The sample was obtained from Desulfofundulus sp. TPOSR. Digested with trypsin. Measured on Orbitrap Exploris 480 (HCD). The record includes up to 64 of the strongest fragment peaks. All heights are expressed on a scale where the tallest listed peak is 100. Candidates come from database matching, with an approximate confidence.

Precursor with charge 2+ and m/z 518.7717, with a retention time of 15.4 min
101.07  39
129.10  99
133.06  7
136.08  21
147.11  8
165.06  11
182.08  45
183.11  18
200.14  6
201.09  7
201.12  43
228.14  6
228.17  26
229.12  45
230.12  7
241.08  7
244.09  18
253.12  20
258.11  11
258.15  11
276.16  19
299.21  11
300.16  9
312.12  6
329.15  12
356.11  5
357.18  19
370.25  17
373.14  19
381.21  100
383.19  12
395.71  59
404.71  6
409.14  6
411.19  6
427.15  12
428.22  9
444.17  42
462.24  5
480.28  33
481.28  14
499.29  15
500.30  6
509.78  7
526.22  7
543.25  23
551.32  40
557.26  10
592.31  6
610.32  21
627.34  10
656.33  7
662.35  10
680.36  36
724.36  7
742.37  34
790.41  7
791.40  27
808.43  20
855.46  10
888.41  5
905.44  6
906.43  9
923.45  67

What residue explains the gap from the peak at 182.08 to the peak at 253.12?
Delta = 71.04; match: alanine (A) (residue mass 71.04).

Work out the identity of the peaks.
182.08,y1 +Y
253.12,y2 +A
381.21,y3 +K
480.28,y4 +V
551.32,y5 +A
680.36,y6 +E
808.43,y7 +Q
404.71,y7^2
923.45,y8 +D
229.12,b2 +ID
357.18,b3 +Q
557.26,b5 +EA
656.33,b6 +V
855.46,b8 +KA
662.35,y6-H2O
790.41,y7-H2O
791.40,y7-NH3
395.71,y7-H2O^2
905.44,y8-H2O
906.43,y8-NH3
201.12,a2
200.14,internal KA
201.09,internal EA
228.17,internal VK
244.09,internal DQ
258.11,internal QE
299.21,internal AVK
300.16,internal EAV
329.15,internal QEA
370.25,internal AVKA
373.14,internal DQE
444.17,internal DQEA
101.07,immonium Q
136.08,immonium Y

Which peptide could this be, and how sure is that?
IDQEAVKAY
Certainty: firm, 99%

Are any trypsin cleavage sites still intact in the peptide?
Total missed: 1 (after K7).

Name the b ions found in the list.
b2, b3, b5, b6 and b8.

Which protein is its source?
Dissimilatory-type sulfite reductase subunit alpha (dsrA, A0A6N7IRH1, Desulfofundulus thermobenzoicus), residues 281 to 289 (shared; other genes: 1).

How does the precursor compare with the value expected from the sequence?
theoretical_mz=518.7691; error=+5.0 ppm.